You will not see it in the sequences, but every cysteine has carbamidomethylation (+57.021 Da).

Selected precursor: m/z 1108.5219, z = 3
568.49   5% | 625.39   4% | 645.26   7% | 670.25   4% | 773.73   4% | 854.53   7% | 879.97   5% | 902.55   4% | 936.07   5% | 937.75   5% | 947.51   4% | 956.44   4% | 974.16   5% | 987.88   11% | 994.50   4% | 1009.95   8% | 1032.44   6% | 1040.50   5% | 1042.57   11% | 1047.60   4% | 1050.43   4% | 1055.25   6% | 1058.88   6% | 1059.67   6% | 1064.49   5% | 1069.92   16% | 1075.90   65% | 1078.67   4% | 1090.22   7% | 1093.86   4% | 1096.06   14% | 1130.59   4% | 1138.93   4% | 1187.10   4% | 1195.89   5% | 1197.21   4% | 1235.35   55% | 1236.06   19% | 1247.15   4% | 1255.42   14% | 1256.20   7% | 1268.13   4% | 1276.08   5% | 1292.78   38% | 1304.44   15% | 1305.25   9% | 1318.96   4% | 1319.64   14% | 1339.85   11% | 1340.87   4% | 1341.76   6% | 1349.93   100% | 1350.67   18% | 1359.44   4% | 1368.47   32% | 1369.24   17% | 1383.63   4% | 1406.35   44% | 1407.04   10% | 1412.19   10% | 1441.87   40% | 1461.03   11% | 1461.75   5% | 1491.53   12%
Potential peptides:
- VEIVAINDPFIDLNYMVYMFQ[+0.9840]YDSTHGK: 45%
- VEIVAINDPFIDLNYMVYMFQYDSTHGK picked at isotope +1: 10%
- VEIVAINDPFIDLN[+0.9840]YMVYMFQYDSTHGK: 5%
- none of these: 40%
Ions assigned, taking the likeliest candidate:
y19 2+	1187.10
y20 2+	1235.35
y21 2+	1292.78
y22 2+	1349.93
y23 2+	1406.35
y25 2+	1491.53
y27 3+	1075.90
b6	625.39
b8	854.53
b17 2+	974.16
b24 2+	1441.87

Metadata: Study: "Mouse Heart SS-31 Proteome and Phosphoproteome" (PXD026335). Taxon: Mus musculus. Hearts ground in liquid nitrogen, lysed in 8 M urea, reduced, alkylated and trypsin-digested, then desalted on tC18. Phosphopeptides enriched by Fe-IMAC; nanoLC C18 90 min gradient on an Orbitrap Velos, top-20 CID data-dependent acquisition. Conditions of this sample: material: heart; extract: phosphopeptide enrichment (Fe-IMAC); method: LTQ Orbitrap Velos, CID ion trap MS/MS. Cleavage enzyme: trypsin. Ions fragmented via CID. Fragment tolerance: 0.5 m/z.